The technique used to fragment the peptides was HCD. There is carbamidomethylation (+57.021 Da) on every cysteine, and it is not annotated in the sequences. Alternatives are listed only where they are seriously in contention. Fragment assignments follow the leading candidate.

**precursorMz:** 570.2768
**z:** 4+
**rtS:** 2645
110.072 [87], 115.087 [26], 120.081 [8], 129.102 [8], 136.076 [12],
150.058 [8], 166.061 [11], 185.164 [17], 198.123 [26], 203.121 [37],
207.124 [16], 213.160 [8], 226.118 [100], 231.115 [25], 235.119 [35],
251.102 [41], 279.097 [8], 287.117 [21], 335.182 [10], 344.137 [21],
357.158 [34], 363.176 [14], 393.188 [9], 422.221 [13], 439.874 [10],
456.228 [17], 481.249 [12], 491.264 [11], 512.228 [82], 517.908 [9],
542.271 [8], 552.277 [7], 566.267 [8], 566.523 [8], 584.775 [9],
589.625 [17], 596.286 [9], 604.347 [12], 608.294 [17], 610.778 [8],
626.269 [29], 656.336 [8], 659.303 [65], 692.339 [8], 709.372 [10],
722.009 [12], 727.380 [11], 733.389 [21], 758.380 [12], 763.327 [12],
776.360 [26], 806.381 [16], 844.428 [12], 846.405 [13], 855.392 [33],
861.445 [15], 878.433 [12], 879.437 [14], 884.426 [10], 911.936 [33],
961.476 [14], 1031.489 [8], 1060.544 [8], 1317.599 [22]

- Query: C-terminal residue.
  Methionine, M.

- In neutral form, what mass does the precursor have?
  From (m/z − 1.00728) × 4 we get 2277.078 Da.

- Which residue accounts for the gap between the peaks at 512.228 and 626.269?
  A gap of 114.041 fits asparagine (N), residue mass 114.043.

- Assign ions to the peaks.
  y1: 150.058
y2: 287.117
y3: 344.137
y5: 512.228
y6: 626.269
y7: 763.327
y12^2+: 610.778
y13: 1317.599
y13^2+: 659.303
y13^3+: 439.874
y15^2+: 776.360
y15^3+: 517.908
y17^2+: 855.392
y18^2+: 911.936
y18^3+: 608.294
b2: 226.118
b3: 357.158
b4: 456.228
b6: 656.336
b7: 727.380
b9^2+: 481.249
b15^2+: 758.380
b17^3+: 589.625
b7-H2O: 709.372
a2: 198.123
internal-VL-CO: 185.164
internal-MV-CO: 203.121
internal-PH-CO: 207.124
internal-VL: 213.160
internal-MV: 231.115
internal-PH: 235.119
internal-PAGH: 363.176
internal-SAPH: 393.188
imm H: 110.072

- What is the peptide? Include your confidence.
  1. PQMVLSAPHPGLSEAHNPAGHM [0.99]

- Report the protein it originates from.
  Transcription factor E2-alpha (TCF3, P15923), residues 633 to 654.